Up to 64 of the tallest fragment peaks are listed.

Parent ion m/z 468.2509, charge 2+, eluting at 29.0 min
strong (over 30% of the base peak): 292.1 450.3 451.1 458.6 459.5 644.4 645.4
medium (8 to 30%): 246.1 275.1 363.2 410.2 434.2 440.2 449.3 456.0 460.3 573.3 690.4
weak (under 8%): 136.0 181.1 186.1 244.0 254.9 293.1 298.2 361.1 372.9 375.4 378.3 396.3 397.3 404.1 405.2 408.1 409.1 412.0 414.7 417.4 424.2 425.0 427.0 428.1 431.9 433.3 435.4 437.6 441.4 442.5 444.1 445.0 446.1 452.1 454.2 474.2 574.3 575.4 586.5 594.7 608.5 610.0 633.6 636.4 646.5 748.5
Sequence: YQAVIDAR
Posterior probability: 99%
Calculated monoisotopic mass: 934.4872 Da
Precursor mass error: +0.0 ppm
Matched intensity: 40%
Protein: Multiple sugar transport system substrate-binding protein (SAMN02745229_00845, A0A1M5V347)
Residues: 567-574
Organism: Butyrivibrio fibrisolvens
Precursor neutral mass: 934.487 Da
Residues the ladder does not order: Y1-Q2, A7-R8
Annotation:
644.4	y6
292.1	b2
645.4	y6 M+1
246.1	y2
573.3	y5
363.2	b3
275.1	b2-NH3
690.4	b6
434.2	a4
361.1	y3
474.2	y4
575.4	b5
574.3	y5 M+1

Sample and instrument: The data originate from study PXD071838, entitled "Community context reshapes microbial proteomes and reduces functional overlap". Digestion enzyme: trypsin. The peptide ions were fragmented by CID. Expect fragment mass errors of up to 0.5 m/z.